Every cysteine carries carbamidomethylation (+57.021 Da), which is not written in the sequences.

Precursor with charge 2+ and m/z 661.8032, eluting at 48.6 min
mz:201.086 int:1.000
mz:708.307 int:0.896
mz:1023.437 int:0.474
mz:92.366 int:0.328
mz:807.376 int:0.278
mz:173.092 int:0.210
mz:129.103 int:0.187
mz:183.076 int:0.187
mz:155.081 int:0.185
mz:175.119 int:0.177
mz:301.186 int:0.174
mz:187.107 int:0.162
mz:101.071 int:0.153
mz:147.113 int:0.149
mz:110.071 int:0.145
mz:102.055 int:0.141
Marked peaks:
y1 175.119
y6 708.307
y7 807.376
b2 201.086
b2-18 183.076
a1 102.055
a2 173.092
VS internal 187.107
Interpretation: EAVSEVSNSNMR (0.90)
Mods: none; Matched intensity: 63%; Bond coverage: 4 of 11; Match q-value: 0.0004; Species: Glycine max; Neutral mass: 1321.592 Da

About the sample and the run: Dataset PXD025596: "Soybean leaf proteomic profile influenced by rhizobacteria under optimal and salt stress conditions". Species of origin: Glycine max. Proteins were proteolysed with trypsin. The measurements were made on Q Exactive HF.